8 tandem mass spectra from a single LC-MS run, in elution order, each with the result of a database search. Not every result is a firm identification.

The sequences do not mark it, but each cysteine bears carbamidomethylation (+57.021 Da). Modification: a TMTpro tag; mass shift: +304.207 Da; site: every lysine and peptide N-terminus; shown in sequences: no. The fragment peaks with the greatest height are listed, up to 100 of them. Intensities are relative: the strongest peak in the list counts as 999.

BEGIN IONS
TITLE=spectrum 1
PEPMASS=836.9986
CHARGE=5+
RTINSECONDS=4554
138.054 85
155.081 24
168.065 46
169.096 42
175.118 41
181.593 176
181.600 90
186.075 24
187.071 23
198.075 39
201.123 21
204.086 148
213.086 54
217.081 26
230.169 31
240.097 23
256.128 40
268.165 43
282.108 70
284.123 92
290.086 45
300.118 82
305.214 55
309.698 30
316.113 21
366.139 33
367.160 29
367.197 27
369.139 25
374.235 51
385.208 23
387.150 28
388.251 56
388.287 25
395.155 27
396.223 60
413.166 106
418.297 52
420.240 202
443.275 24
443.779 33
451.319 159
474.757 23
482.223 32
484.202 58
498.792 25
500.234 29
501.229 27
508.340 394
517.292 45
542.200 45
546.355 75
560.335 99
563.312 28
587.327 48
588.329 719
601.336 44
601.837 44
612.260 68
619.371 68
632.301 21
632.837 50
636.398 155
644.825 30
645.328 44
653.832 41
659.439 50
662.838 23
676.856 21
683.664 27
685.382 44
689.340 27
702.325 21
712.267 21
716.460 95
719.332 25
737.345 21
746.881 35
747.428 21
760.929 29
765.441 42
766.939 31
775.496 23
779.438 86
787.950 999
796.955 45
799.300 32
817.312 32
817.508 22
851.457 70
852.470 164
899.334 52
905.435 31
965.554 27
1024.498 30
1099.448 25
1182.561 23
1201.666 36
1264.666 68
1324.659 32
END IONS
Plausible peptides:
* DPAPPS(ph)PTSTSPAVQPGEEAQGDDLSPDSLSEQGK picked at isotope +1 (likely, 75%)
* DPAPPSPTSTS(ph)PAVQPGEEAQGDDLSPDSLSEQGK picked at isotope +1 (long shot, 5%)
Same sequence; the site is what is uncertain.
Matched peaks, assuming the first:
256.128 int(SPA)
268.165 int(PAV)
282.108 int(SPD-H2O)
284.123 int(PGE)
300.118 int(SPD)
305.214 cleaved tag
316.113 int(GEE)
387.150 int(GEEA)
396.223 int(PAVQ)
413.166 int(PGEE)
420.240 b1
451.319 y1
484.202 int(PGEEA)
500.234 int(PDSLS)
508.340 y2
517.292 b2
560.335 a3
588.329 b3
612.260 int(PGEEAQ)
619.371 y3-NH3
632.837 y9 2+
636.398 y3
685.382 b4
719.332 y32 5+
747.428 y4-H2O
765.441 y4
851.457 b6-H3PO4
852.470 y5
965.554 y6
1264.666 y9
1324.659 b11-H3PO4

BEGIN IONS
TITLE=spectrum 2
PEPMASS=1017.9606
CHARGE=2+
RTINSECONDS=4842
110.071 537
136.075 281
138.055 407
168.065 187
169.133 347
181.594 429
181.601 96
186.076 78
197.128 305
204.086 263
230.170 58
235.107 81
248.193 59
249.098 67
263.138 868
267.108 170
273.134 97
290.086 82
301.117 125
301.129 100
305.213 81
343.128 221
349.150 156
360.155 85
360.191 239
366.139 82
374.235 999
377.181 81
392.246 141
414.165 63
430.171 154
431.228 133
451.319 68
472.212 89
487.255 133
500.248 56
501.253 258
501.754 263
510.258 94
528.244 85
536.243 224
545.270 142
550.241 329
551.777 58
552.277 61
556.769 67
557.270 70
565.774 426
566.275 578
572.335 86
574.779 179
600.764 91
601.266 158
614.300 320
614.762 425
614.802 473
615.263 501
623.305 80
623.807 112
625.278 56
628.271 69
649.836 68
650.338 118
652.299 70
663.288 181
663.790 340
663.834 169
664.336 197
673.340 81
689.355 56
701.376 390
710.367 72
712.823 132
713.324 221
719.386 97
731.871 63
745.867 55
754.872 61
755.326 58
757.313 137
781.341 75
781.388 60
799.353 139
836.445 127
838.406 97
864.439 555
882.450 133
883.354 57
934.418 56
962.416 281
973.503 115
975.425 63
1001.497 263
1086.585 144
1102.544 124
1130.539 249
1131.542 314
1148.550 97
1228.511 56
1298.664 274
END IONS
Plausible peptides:
* S(ph)PTEYHEPVYANPF (near certain, 99%)
Mods: phosphorylation on S1 | Precursor mass error: -1.5 ppm | Protein: Palmdelphin (Palmd, Q9JHU2) | Protein positions: 252-265 | Taxon: Mus musculus | Termini: one end was not made by the enzyme
Matched peaks:
110.071 immonium H
136.075 immonium Y
263.138 y2
305.213 cleaved tag
349.150 int(YAN)
360.155 y3-NH3
360.191 int(PVY)
377.181 y3
430.171 int(EYH)
431.228 int(PVYA)
472.212 b1
528.244 y9-H2O 2+
545.270 int(PVYAN)
565.774 b7-H3PO4 2+
566.275 b7-H3PO4 2+ iso1
572.335 b3-H3PO4
614.300 b8-H3PO4 2+
614.762 b7 2+
614.802 b8-H3PO4 2+ iso1
615.263 b7 2+ iso1
628.271 int(PTEYH)
652.299 b3-H2O
663.288 b8 2+
663.834 b9-H3PO4 2+
664.336 b9-H3PO4 2+ iso1
701.376 b4-H3PO4
712.823 b9 2+
713.324 b9 2+ iso1
757.313 int(PTEYHE)
781.341 b4-H2O
799.353 b4
864.439 b5-H3PO4
934.418 a5
962.416 b5
1001.497 b6-H3PO4
1130.539 b7-H3PO4
1131.542 b7-H3PO4 iso1
1228.511 b7

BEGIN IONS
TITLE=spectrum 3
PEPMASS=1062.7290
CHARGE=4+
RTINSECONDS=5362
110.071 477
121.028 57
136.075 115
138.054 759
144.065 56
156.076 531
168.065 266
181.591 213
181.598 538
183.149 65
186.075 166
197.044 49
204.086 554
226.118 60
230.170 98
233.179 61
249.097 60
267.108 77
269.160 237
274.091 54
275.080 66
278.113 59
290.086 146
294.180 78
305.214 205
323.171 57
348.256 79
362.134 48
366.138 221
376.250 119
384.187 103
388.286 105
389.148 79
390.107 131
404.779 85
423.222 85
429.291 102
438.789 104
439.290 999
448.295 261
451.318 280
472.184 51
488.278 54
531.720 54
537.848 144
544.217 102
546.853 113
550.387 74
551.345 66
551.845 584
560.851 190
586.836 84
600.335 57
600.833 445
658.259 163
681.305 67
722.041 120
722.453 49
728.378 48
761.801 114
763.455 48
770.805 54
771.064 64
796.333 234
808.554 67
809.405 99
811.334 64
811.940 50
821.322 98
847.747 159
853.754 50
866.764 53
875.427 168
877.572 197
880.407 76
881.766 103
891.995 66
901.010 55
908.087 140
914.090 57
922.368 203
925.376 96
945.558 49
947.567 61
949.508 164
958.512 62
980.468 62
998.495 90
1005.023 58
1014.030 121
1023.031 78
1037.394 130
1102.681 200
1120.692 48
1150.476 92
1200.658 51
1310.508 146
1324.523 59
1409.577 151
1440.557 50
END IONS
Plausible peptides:
* AKS(ph)PQPPVEEEDEHFDDTVVCLDTYNCDLH (near certain, 99%)
Mods: phosphorylation on S3 | Precursor mass error: -3.0 ppm | Protein: Heterogeneous nuclear ribonucleoprotein U (Hnrnpu, Q8VEK3) | Protein positions: 245-274 | Taxon: Mus musculus | Termini: one end was not made by the enzyme
Matched peaks:
110.071 immonium H
136.075 immonium Y
156.076 y1
226.118 int(PQ)
249.097 int(EH-H2O)
267.108 int(EH)
269.160 y2
275.080 int(NC)
278.113 int(YN)
294.180 int(PPV)
305.214 cleaved tag
323.171 int(PQP)
348.256 a1
376.250 b1
384.187 y3
389.148 int(CLD)
390.107 int(NCD)
404.779 b2 2+
423.222 int(PPVE)
439.290 b3-H3PO4 2+
488.278 b3 2+
544.217 y4
551.845 b5-H3PO4 2+
600.833 b5 2+
658.259 y5
681.305 int(PPVEEE)
808.554 b2
811.940 b9 2+
821.322 y6
877.572 b3-H3PO4
880.407 b17 3+
891.995 b11-H3PO4 2+
914.090 b18 3+
922.368 y7
949.508 b12-H3PO4 2+
998.495 b12 2+
1014.030 b13-H3PO4 2+
1037.394 y8
1102.681 b5-H3PO4
1150.476 y9
1200.658 b5
1310.508 y10
1409.577 y11

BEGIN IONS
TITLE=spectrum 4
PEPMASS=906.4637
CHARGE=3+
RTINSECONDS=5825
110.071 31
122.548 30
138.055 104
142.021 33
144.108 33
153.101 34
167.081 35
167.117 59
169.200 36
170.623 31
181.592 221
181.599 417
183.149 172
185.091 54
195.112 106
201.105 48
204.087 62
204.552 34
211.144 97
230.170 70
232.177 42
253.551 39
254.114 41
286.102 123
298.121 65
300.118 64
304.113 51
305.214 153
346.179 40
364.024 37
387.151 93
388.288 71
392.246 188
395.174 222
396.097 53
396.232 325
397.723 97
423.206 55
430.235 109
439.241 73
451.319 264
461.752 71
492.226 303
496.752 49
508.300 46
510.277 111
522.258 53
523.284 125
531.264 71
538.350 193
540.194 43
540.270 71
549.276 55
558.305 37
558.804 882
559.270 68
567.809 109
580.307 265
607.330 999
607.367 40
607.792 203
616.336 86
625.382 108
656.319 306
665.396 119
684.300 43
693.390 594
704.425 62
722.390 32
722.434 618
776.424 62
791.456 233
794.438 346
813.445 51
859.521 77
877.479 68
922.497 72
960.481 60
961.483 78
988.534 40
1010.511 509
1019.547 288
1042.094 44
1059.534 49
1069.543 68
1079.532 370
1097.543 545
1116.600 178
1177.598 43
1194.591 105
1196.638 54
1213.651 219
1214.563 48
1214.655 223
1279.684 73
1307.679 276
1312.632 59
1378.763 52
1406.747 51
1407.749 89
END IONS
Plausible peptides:
* SMGLTTDSPIVPPPMS(ph)PSSK (near certain, 99%)
Mods: phosphorylation on S16 | Precursor mass error: -0.8 ppm | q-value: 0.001 | Protein: Cytoplasmic dynein 1 intermediate chain 2 (Dync1i2, O88487) | Protein positions: 66-85 | Taxon: Mus musculus | Termini: one end was not made by the enzyme
Matched peaks:
167.081 int(SP-H2O)
167.117 int(PP-CO)
183.149 int(PI-CO)
185.091 int(SP)
195.112 int(PP)
211.144 int(PI)
286.102 int(TDS-H2O)
300.118 int(DSP)
304.113 int(TDS)
305.214 cleaved tag
392.246 b1
396.097 int(PMS(ph))
396.232 y5-H3PO4 2+
423.206 int(PPPM)
451.319 y1
461.752 y6-H3PO4 2+
510.277 y7-H3PO4 2+
523.284 b2
538.350 y2
558.804 y8-H3PO4 2+
559.270 y7 2+
580.307 b3
607.330 y9-H3PO4 2+
607.367 y3-H2O
607.792 y8 2+
625.382 y3
656.319 y9 2+
665.396 a4
693.390 b4
704.425 y4-H2O
722.434 y4
776.424 b5-H2O
791.456 y5-H3PO4
794.438 b5
877.479 b6-H2O
922.497 y6-H3PO4
1010.511 b7
1019.547 y7-H3PO4
1069.543 y17 2+
1079.532 b8-H2O
1097.543 b8
1116.600 y8-H3PO4
1194.591 b9
1213.651 y9-H3PO4
1214.655 y9-H3PO4 iso1
1279.684 a10
1307.679 b10
1406.747 b11

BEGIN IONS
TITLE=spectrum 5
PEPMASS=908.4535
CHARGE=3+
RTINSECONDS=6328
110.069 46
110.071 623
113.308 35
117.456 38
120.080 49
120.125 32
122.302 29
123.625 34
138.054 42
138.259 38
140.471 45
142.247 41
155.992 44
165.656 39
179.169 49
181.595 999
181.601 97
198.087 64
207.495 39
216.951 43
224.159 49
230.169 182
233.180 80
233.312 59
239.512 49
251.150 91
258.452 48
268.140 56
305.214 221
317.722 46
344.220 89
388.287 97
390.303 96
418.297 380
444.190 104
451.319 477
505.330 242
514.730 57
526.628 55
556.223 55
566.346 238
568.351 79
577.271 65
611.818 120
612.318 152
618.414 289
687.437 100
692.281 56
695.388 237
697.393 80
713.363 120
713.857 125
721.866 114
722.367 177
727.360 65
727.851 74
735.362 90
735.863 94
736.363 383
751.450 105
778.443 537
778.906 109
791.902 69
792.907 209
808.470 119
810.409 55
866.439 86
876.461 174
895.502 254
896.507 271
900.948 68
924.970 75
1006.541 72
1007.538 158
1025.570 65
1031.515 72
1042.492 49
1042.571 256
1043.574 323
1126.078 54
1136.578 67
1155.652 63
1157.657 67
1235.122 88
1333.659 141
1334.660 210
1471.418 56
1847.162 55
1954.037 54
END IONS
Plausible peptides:
* LSLCPMES(ph)QHLFSLEDK picked at isotope +1 (near certain, 99%)
Mods: phosphorylation on S8 | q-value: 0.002 | Protein: Leucine-rich single-pass membrane protein 1 (Lsmem1, Q3UQS2) | Protein positions: 31-47 | Taxon: Mus musculus
Matched peaks:
110.071 immonium H
120.080 immonium F
305.214 cleaved tag
390.303 a1
418.297 b1
451.319 y1
505.330 b2
566.346 y2
618.414 b3
695.388 y3
735.362 b10-H3PO4 2+
735.863 b10-H3PO4 2+ iso1
778.443 b4
791.902 b11-H3PO4 2+
808.470 y4
895.502 y5
896.507 y5 iso1
1006.541 b6
1007.538 b6 iso1
1042.571 y6
1043.574 y6 iso1
1155.652 y7

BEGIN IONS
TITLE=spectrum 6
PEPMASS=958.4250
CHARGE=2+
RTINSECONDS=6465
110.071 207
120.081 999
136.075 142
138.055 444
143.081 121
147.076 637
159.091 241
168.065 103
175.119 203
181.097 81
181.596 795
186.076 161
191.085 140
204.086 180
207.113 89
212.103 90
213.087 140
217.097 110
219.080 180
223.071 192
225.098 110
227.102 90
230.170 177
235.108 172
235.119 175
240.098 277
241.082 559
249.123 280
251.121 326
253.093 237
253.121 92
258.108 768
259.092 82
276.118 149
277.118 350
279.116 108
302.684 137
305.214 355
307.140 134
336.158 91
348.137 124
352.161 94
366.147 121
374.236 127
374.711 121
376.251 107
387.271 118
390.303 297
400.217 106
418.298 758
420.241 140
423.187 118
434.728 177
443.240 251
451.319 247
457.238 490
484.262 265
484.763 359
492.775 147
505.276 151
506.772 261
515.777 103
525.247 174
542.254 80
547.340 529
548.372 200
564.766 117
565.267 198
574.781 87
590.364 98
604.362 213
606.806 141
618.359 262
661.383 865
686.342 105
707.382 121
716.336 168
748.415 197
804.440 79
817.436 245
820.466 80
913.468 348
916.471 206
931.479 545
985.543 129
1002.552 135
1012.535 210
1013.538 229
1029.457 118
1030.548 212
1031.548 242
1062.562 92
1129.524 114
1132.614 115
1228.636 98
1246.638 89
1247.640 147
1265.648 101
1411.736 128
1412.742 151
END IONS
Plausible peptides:
* IEGGSS(ph)NVFSMFEQ (near certain, 98%)
Mods: phosphorylation on S6 | Precursor mass error: -2.1 ppm | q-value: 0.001 | Termini: one end was not made by the enzyme
Matched peaks:
120.081 immonium F
147.076 y1
258.108 y2-H2O
259.092 y2-NH3
276.118 y2
305.214 cleaved tag
348.137 int(FSM-H2O)
366.147 int(FSM)
390.303 a1
418.298 b1
423.187 y3
547.340 b2
604.362 b3
661.383 b4
748.415 b5
817.436 b6-H3PO4
931.479 b7-H3PO4
1029.457 b7
1030.548 b8-H3PO4
1031.548 b8-H3PO4 iso1

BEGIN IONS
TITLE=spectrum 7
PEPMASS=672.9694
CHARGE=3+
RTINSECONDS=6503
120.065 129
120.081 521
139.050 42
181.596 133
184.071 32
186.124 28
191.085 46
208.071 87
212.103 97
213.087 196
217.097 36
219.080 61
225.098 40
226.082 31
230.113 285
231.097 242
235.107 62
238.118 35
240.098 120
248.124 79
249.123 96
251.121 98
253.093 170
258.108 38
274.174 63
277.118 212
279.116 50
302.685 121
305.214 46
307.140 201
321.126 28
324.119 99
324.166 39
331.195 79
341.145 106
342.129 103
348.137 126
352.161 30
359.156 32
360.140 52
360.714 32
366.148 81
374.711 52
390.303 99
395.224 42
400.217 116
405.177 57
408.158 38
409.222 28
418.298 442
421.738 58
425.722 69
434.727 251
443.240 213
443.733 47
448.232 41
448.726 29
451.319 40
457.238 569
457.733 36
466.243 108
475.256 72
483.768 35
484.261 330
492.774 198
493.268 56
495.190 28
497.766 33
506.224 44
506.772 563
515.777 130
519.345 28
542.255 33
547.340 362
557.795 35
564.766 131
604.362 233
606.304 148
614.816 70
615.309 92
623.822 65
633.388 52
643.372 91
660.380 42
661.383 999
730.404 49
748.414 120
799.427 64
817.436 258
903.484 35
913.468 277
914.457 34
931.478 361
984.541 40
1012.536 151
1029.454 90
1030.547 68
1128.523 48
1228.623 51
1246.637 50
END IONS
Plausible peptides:
* IEGGSS(ph)NVFSMFEQT (near certain, 99%)
Mods: phosphorylation on S6 | Precursor mass error: -0.4 ppm | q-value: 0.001 | Termini: one end was not made by the enzyme
Matched peaks:
120.065 y1
120.081 immonium F
230.113 y2-H2O
231.097 y2-NH3
248.124 y2
305.214 cleaved tag
348.137 int(FSM-H2O)
359.156 y3-H2O
360.140 y3-NH3
366.148 int(FSM)
390.303 a1
405.177 int(FEQ)
408.158 int(MFE)
418.298 b1
495.190 int(SMFE)
506.224 y4-H2O
519.345 a2
547.340 b2
604.362 b3
633.388 a4
643.372 b4-H2O
661.383 b4
730.404 b5-H2O
748.414 b5
817.436 b6-H3PO4
931.478 b7-H3PO4
1029.454 b7
1030.547 b8-H3PO4
1128.523 b8

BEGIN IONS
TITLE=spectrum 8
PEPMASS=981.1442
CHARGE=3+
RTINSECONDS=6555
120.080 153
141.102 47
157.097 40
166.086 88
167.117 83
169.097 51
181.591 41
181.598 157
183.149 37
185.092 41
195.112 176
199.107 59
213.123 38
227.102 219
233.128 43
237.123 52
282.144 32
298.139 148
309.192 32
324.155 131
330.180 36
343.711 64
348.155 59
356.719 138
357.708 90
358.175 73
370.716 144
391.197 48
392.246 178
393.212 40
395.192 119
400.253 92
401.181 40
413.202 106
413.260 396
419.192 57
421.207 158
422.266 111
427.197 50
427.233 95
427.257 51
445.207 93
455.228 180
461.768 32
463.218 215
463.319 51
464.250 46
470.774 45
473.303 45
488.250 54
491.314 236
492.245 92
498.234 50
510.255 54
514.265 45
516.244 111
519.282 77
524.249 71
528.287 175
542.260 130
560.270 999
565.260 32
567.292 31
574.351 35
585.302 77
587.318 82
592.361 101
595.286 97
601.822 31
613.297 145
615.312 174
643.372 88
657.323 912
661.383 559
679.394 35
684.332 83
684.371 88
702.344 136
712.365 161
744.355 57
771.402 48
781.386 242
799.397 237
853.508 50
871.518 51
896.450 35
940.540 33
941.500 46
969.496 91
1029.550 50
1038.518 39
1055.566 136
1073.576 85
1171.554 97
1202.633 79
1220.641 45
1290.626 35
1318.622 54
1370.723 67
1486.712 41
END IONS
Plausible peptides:
* SVTS(ph)PISDFPAPPPYSAVSPPPEAF (near certain, 98%)
Mods: phosphorylation on S4 | Precursor mass error: -1.7 ppm | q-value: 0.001 | Protein: Synaptopodin-2 (Synpo2, Q91YE8) | Protein positions: 600-624 | Taxon: Mus musculus | Termini: one end was not made by the enzyme
Matched peaks:
120.080 immonium F
141.102 int(PA-CO)
157.097 int(SP-CO)
166.086 y1
167.117 int(PP-CO)
169.097 int(PA)
185.092 int(SP)
195.112 int(PP)
199.107 int(PE-CO)
227.102 int(PE)
237.123 y2
282.144 int(SPP)
298.139 int(PEA)
324.155 int(PPE)
348.155 y3-H2O
358.175 int(PPY)
392.246 b1
395.192 int(PPEA)
413.202 int(PISD)
419.192 int(PYSA)
421.207 int(YSAV)
445.207 y4-H2O
455.228 int(PPPY)
463.218 y4
463.319 a2
473.303 b2-H2O
491.314 b2
492.245 int(PPPEA)
516.244 int(PPYSA)
542.260 y5-H2O
560.270 y5
574.351 b3-H2O
592.361 b3
613.297 int(PPPYSA)
615.312 int(PPYSAV)
657.323 y6
661.383 b4-H3PO4
744.355 y7
871.518 b6-H3PO4
896.450 y9-H2O
941.500 a6
969.496 b6
1038.518 b7-H2O
1073.576 b8-H3PO4
1171.554 b8
1220.641 b9-H3PO4
1290.626 a9
1318.622 b9
1486.712 b11

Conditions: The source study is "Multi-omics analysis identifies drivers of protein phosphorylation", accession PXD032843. The biological material was derived from Mus musculus. Conditions of this sample: strain: Collaborative Cross strains (mixed in multiplex); material: heart; treatment: fasted 6 hours; extract: Fe-NTA phosphopeptide enrichment; multiplexed samples: male and female mice of 58 Collaborative Cross strains plus pooled reference. Digestion protease: trypsin. Frag. method: HCD.